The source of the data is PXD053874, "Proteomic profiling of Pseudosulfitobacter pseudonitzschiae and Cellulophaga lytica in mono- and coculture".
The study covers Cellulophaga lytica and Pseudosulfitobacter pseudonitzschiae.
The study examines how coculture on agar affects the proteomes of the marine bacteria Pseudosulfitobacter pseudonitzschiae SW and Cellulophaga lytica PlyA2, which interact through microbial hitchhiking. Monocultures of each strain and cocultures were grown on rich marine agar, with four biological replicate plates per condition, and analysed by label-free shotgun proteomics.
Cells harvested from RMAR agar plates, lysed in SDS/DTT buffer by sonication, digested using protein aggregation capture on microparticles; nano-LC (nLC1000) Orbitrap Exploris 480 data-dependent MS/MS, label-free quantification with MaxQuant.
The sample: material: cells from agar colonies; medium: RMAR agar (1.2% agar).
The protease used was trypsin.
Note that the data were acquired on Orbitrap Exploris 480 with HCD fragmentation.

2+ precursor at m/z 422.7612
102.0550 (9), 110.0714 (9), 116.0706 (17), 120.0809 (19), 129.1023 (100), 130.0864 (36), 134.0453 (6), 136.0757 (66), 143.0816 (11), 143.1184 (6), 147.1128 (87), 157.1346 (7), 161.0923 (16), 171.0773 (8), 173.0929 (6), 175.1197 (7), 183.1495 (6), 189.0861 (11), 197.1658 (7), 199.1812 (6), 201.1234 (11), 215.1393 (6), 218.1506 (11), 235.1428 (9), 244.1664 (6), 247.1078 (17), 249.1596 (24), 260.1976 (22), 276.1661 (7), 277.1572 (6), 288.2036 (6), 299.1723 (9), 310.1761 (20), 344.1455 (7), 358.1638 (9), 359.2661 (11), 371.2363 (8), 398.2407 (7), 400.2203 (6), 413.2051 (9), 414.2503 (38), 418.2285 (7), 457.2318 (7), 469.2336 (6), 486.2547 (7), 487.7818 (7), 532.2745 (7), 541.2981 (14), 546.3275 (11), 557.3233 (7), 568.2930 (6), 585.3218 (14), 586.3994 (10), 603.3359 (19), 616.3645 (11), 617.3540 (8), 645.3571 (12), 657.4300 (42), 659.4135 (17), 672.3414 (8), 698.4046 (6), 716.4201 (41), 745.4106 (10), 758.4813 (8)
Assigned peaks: y1 147.1128, y2 260.1976, y3 359.2661, y5 603.3359, y6 716.4201, b4 486.2547, b5 585.3218, b6 698.4046, y1-H2O 129.1023, y1-NH3 130.0864, b4-NH3 469.2336, b5-NH3 568.2930, parent-NH3 2+ 414.2503, internal-EDV 344.1455, internal-LED 358.1638, internal-LEDV 457.2318, immonium E 102.0550
Top hit: KLEDVLK [high]
Modifications: none
Monoisotopic mass: 843.5066 Da
Mass error: +1.5 ppm
Protein match: Outer membrane protein beta-barrel domain-containing protein (Celly_1962, F0RD83)
Location: 144-150
Species: Cellulophaga lytica
Stretches of unproven order: E3-D4
Likely also present: QYDTVLKEAAK, charge 3, m/z 422.56; its peaks: y2 218.1506, y4 418.2285, y5 546.3275, y6 659.4135, y7 758.4813